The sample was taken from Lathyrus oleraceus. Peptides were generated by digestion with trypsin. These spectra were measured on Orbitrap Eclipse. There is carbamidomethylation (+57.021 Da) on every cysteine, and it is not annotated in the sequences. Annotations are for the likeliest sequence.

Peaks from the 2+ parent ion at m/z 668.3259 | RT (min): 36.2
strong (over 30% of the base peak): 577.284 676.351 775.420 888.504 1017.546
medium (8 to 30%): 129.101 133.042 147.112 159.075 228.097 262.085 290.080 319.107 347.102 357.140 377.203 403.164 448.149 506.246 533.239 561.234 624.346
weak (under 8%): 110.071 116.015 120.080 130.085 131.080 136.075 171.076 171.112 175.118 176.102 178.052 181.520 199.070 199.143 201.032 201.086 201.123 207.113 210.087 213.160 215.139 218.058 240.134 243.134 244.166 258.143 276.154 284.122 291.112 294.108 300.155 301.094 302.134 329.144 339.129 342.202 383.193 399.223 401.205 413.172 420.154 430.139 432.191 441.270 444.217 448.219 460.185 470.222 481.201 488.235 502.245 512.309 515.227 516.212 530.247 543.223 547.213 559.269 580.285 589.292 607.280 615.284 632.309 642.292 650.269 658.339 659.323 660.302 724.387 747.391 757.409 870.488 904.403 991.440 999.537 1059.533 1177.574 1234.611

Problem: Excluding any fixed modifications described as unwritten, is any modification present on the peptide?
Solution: No reportable modification.

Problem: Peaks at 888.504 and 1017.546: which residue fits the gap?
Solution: The spacing of 129.042 matches glutamate (E), whose residue mass is 129.043.

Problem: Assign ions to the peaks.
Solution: [(147.11, "y1+"), (276.15, "y2+"), (377.20, "y3+"), (506.25, "y4+"), (577.28, "y5+"), (676.35, "y6+"), (775.42, "y7+"), (888.50, "y8+"), (1017.55, "y9+"), (1177.57, "y10+"), (589.29, "y10++"), (159.08, "b2+"), (319.11, "b3+"), (448.15, "b4+"), (561.23, "b5+"), (660.30, "b6+"), (129.10, "y1-H2O+"), (130.09, "y1-NH3+"), (258.14, "y2-H2O+"), (488.24, "y4-H2O+"), (559.27, "y5-H2O+"), (658.34, "y6-H2O+"), (757.41, "y7-H2O+"), (870.49, "y8-H2O+"), (999.54, "y9-H2O+"), (580.29, "y10-H2O++"), (301.09, "b3-H2O+"), (430.14, "b4-H2O+"), (543.22, "b5-H2O+"), (642.29, "b6-H2O+"), (131.08, "a2+"), (291.11, "a3+"), (420.15, "a4+"), (533.24, "a5+"), (632.31, "a6+"), (659.32, "parent-H2O++"), (171.11, "int(VA)"), (199.14, "int(VV)"), (201.09, "int(AE)"), (213.16, "int(IV)"), (215.14, "int(EI-CO)"), (218.06, "int(GC)"), (243.13, "int(EI)"), (262.09, "int(CE-CO)"), (284.12, "int(AET-H2O)"), (290.08, "int(CE)"), (300.16, "int(VAE)"), (302.13, "int(AET)"), (342.20, "int(EIV)"), (347.10, "int(GCE)"), (399.22, "int(VVAE)"), (401.21, "int(VAET)"), (403.16, "int(CEI)"), (441.27, "int(EIVV)"), (460.19, "int(GCEI)"), (133.04, "immonium C(cam)")]

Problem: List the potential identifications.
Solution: TGCEIVVAETEK
Estimated probability: 0.99

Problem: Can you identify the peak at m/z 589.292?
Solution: m/z 589.292 = y10++; the last 10 residues (CEIVVAETEK), charge 2+.

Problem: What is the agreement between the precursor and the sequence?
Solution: Calculated m/z 668.3267 implies an error of -1.1 ppm.

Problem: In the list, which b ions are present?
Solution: b2, b3, b4, b5 and b6.

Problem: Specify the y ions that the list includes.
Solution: y1, y2, y3, y4, y5, y6, y7, y8, y9 and y10.